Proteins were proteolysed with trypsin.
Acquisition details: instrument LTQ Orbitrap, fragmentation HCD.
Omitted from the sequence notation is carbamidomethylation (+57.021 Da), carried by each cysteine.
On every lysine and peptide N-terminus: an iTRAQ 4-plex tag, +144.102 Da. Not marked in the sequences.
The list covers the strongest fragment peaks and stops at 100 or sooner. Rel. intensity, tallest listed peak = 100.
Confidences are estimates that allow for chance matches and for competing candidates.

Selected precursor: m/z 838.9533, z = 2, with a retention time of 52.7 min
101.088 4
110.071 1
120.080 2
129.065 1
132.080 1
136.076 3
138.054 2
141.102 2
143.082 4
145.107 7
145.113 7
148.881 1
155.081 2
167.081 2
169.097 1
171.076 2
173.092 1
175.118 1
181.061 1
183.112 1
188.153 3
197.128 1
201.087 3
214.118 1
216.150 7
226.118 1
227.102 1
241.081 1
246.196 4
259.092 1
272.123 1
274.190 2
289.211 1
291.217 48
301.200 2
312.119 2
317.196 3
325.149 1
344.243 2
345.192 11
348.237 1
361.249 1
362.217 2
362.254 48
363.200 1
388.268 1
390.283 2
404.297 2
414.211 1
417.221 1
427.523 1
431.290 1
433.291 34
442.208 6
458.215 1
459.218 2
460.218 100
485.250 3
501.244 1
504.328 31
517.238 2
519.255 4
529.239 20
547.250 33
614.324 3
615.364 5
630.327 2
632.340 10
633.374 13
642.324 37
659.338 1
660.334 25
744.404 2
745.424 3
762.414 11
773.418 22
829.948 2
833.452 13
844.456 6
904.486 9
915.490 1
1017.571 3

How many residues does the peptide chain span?
14 residues in total.

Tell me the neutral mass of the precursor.
Take the m/z, subtract 1.00728, multiply what remains by 2, and you get 1675.892 Da.

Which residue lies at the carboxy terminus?
Lysine, written K.

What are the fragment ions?
* 143.082 = int AA
* 173.092 = int AE-CO
* 188.153 = a1+
* 201.087 = int AE
* 214.118 = int AAA
* 216.150 = b1+
* 241.081 = int EE-H2O
* 259.092 = int EE
* 272.123 = int AAE
* 274.190 = y1-NH3+
* 291.217 = y1+
* 317.196 = a2+
* 344.243 = y2-H2O+
* 345.192 = b2+
* 362.254 = y2+
* 433.291 = y3+
* 442.208 = b3-H2O+
* 460.218 = b3+
* 504.328 = y4+
* 519.255 = a4+
* 529.239 = b4-H2O+
* 547.250 = b4+
* 615.364 = y5-H2O+
* 632.340 = a5+
* 633.374 = y5+
* 642.324 = b5-H2O+
* 660.334 = b5+
* 744.404 = y6-H2O+
* 745.424 = a6+
* 762.414 = y6+
* 773.418 = b6+
* 829.948 = prec-H2O++
* 833.452 = y7+
* 844.456 = b7+
* 904.486 = y8+
* 915.490 = b8+
* 1017.571 = y9+

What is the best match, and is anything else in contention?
{"AEDSLLAAEEAAAK": "99%"}

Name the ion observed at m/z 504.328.
The ion y4+ accounts for m/z 504.328: the last 4 residues (AAAK), charge 1+.

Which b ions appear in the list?
b1, b2, b3, b4, b5, b6, b7 and b8.

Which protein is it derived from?
Isoform 6 of Tropomyosin alpha-1 chain (TPM1, P09493-6), residues 67 to 80.